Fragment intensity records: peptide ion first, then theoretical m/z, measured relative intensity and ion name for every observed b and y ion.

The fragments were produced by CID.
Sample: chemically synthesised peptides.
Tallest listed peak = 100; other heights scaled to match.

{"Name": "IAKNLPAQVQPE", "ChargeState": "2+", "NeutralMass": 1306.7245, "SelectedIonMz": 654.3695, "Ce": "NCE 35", "peaks": [[245.113,48,"y2"],[354.724,9,"b7(2+)"],[373.172,7,"y3"],[427.266,4,"b4"],[468.287,1,"b9(2+)"],[472.240,4,"y4"],[532.317,7,"b10(2+)"],[540.350,65,"b5"],[562.309,6,"y10(2+)"],[580.843,4,"b11(2+)"],[597.828,4,"y11(2+)"],[600.299,6,"y5"],[637.403,9,"b6"],[671.336,2,"y6"],[708.440,6,"b7"],[768.389,77,"y7"],[836.499,13,"b8"],[881.473,3,"y8"],[935.567,31,"b9"],[995.516,5,"y9"],[1063.626,100,"b10"],[1123.611,3,"y10"]]}

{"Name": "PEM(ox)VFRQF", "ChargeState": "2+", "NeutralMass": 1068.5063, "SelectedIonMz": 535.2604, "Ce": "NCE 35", "peaks": [[166.086,15,"y1"],[227.103,49,"b2"],[294.145,11,"y2"],[299.161,3,"y4(2+)"],[348.695,2,"y5(2+)"],[374.138,52,"b3"],[388.692,16,"b6(2+)"],[422.213,11,"y6(2+)"],[450.246,48,"y3"],[452.721,97,"b7(2+)"],[473.206,28,"b4"],[486.734,17,"y7(2+)"],[597.314,82,"y4"],[620.275,14,"b5"],[696.383,67,"y5"],[776.376,30,"b6"],[843.418,100,"y6"],[904.435,21,"b7"],[972.461,18,"y7"]]}

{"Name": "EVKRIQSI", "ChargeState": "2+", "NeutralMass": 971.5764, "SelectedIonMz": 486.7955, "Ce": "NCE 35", "peaks": [[219.134,33,"y2"],[372.740,17,"y6(2+)"],[421.248,67,"b7(2+)"],[422.274,100,"y7(2+)"],[744.473,17,"y6"]]}

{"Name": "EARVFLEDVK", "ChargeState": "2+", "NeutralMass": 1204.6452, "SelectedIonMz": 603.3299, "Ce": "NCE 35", "peaks": [[246.181,36,"y2"],[357.188,3,"b3"],[358.708,5,"b6(2+)"],[361.208,6,"y3"],[375.705,1,"y6(2+)"],[425.239,1,"y7(2+)"],[456.257,9,"b4"],[480.743,2,"b8(2+)"],[490.251,3,"y4"],[503.290,1,"y8(2+)"],[530.277,2,"b9(2+)"],[538.809,40,"y9(2+)"],[716.409,5,"b6"],[750.403,3,"y6"],[845.452,11,"b7"],[849.472,2,"y7"],[960.479,100,"b8"],[1059.547,20,"b9"]]}

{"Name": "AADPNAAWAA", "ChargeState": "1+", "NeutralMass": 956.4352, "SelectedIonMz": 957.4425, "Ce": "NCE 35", "peaks": [[469.204,3,"b5"],[540.241,13,"b6"],[611.278,36,"b7"],[700.341,13,"y7"],[797.358,96,"b8"],[815.368,7,"y8"],[868.395,100,"b9"],[886.405,1,"y9"]]}

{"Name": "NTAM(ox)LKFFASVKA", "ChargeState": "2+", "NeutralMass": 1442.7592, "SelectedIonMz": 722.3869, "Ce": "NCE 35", "peaks": [[218.150,13,"y2"],[287.135,4,"b3"],[317.218,4,"y3"],[404.250,13,"y4"],[434.170,13,"b4"],[475.287,13,"y5"],[505.805,4,"y9(2+)"],[520.765,4,"b9(2+)"],[547.254,22,"b5"],[564.281,9,"b10(2+)"],[579.323,17,"y10(2+)"],[613.816,13,"b11(2+)"],[614.842,65,"y11(2+)"],[622.356,22,"y6"],[665.365,22,"y12(2+)"],[675.349,9,"b6"],[677.863,100,"b12(2+)"],[769.424,35,"y7"],[822.418,9,"b7"],[897.519,26,"y8"],[969.486,17,"b8"],[1010.603,22,"y9"],[1040.523,22,"b9"],[1127.555,22,"b10"],[1157.639,17,"y10"],[1226.624,74,"b11"],[1228.676,13,"y11"]]}

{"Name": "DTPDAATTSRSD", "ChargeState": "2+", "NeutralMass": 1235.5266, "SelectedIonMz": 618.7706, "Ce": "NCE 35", "peaks": [[217.082,1,"b2"],[221.077,2,"y2"],[377.178,3,"y3"],[464.210,5,"y4"],[500.199,6,"b5"],[508.736,3,"b10(2+)"],[510.733,100,"y10(2+)"],[552.252,8,"b11(2+)"],[561.257,2,"y11(2+)"],[565.258,6,"y5"],[571.236,6,"b6"],[666.305,11,"y6"],[672.284,2,"b7"],[737.342,9,"y7"],[773.331,2,"b8"],[808.380,2,"y8"],[860.363,2,"b9"],[1016.464,8,"b10"],[1020.459,7,"y10"]]}

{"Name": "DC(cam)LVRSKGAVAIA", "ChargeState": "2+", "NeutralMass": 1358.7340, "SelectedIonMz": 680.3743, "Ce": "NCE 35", "peaks": [[274.176,2,"y3"],[276.065,18,"b2"],[315.203,1,"y7(2+)"],[373.245,2,"y4"],[389.149,20,"b3"],[430.226,1,"b7(2+)"],[436.769,1,"y9(2+)"],[444.282,6,"y5"],[486.303,5,"y10(2+)"],[488.217,9,"b4"],[494.256,6,"b9(2+)"],[542.846,4,"y11(2+)"],[543.790,22,"b10(2+)"],[579.308,32,"b11(2+)"],[622.861,80,"y12(2+)"],[629.398,2,"y7"],[635.850,100,"b12(2+)"],[644.318,30,"b5"],[716.430,3,"y8"],[731.350,8,"b6"],[859.445,28,"b7"],[872.531,6,"y9"],[916.467,13,"b8"],[971.600,4,"y10"],[987.504,13,"b9"],[1084.684,2,"y11"],[1086.572,14,"b10"],[1157.609,6,"b11"]]}

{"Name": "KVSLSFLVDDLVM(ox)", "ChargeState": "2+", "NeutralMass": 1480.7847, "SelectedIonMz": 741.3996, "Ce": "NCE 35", "peaks": [[228.171,1,"b2"],[265.122,14,"y2"],[315.203,3,"b3"],[378.206,4,"y3"],[428.287,11,"b4"],[493.233,6,"y4"],[515.319,10,"b5"],[552.800,2,"b10(2+)"],[608.260,45,"y5"],[609.342,17,"b11(2+)"],[658.877,6,"b12(2+)"],[662.387,31,"b6"],[707.328,40,"y6"],[775.471,51,"b7"],[820.412,30,"y7"],[874.540,94,"b8"],[967.480,15,"y8"],[989.567,15,"b9"],[1054.513,20,"y9"],[1104.594,12,"b10"],[1167.597,6,"y10"],[1217.678,41,"b11"],[1254.629,8,"y11"],[1316.746,100,"b12"]]}

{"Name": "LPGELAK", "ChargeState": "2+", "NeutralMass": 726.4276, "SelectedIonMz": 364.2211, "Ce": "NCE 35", "peaks": [[211.144,5,"b2"],[307.679,100,"y6(2+)"],[331.234,1,"y3"],[517.298,24,"y5"],[581.329,2,"b6"],[614.351,39,"y6"]]}

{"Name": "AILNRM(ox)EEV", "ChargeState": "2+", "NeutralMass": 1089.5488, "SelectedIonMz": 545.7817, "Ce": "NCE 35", "peaks": [[185.128,8,"b2"],[247.129,3,"y2"],[298.213,6,"b3"],[340.158,1,"y5(2+)"],[358.200,4,"b6(2+)"],[376.171,1,"y3"],[412.255,3,"b4"],[422.721,5,"b7(2+)"],[453.721,52,"y7(2+)"],[487.242,100,"b8(2+)"],[510.263,7,"y8(2+)"],[523.207,7,"y4"],[568.357,3,"b5"],[679.308,5,"y5"],[715.392,5,"b6"],[793.351,17,"y6"],[844.435,15,"b7"],[906.435,24,"y7"],[973.477,8,"b8"]]}